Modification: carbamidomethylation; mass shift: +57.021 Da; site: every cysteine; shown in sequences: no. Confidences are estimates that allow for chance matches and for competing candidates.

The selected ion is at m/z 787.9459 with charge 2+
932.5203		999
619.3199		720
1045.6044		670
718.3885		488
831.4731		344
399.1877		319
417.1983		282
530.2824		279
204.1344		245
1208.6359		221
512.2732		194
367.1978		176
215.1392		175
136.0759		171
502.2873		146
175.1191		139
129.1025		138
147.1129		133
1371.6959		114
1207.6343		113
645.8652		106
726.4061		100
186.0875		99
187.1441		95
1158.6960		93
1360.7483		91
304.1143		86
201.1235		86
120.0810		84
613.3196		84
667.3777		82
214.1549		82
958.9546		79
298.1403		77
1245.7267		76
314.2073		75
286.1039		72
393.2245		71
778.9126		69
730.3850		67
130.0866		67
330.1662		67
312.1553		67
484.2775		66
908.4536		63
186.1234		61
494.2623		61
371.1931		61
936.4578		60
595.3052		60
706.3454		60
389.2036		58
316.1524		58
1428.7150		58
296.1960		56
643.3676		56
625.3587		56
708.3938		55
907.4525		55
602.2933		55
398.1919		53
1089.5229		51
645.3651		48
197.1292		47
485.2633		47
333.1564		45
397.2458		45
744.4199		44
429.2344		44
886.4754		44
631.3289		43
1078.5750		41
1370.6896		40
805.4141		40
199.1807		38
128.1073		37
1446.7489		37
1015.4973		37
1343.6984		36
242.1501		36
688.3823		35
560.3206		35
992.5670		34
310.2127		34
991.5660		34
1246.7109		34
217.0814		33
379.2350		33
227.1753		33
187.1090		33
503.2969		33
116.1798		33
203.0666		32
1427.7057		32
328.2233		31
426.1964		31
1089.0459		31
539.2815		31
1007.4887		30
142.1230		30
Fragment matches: y1 175.12; y3 393.22; y5 619.32; y6 718.39; y7 831.47; y8 932.52; y9 1045.60; y10 1158.70; y11 1245.73; y12 1360.75; b2 215.14; b3 330.17; b4 417.20; b5 530.28; b6 643.37; b7 744.42; y5-NH3 602.29; b2-H2O 197.13; b3-H2O 312.16; b4-H2O 399.19; b5-H2O 512.27; b6-H2O 625.36; b7-H2O 726.41; a2 187.14; a4 389.20; a5 502.29; internal-LI-CO 199.18; internal-SL 201.12; internal-DS 203.07; internal-TD 217.08; internal-LI 227.18; internal-TDS-H2O 286.10; internal-SLI-H2O 296.20; internal-PEA 298.14; internal-TDS 304.11; internal-LVP 310.21; internal-SLI 314.21; internal-DSL 316.15; internal-LIT 328.22; internal-DSLI 429.23; imm(F) 120.08
Match: ITDSLITLVPEAFR
Confidence in the match: firm
Lower-ranked matches: -
Molecular formula: C72H119N17O22
Mass error: +3.6 ppm
Explained intensity: 63%
Backbone bonds with an ion: 10 of 13
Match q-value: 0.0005
Neutral mass: 1573.877 Da
Peptide ends: one end was not made by the enzyme
Residues the ladder does not order: I1-T2, P10-E11, A12-F13

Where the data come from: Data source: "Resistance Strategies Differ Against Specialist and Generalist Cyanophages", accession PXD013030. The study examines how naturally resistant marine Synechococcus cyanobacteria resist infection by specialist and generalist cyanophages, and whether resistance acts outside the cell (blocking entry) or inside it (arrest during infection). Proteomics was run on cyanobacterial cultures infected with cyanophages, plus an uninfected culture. Sample details: organism: Synechococcus; treatment: cyanophage infection. Protease: trypsin. Instrument: Q Exactive (fragmentation by HCD).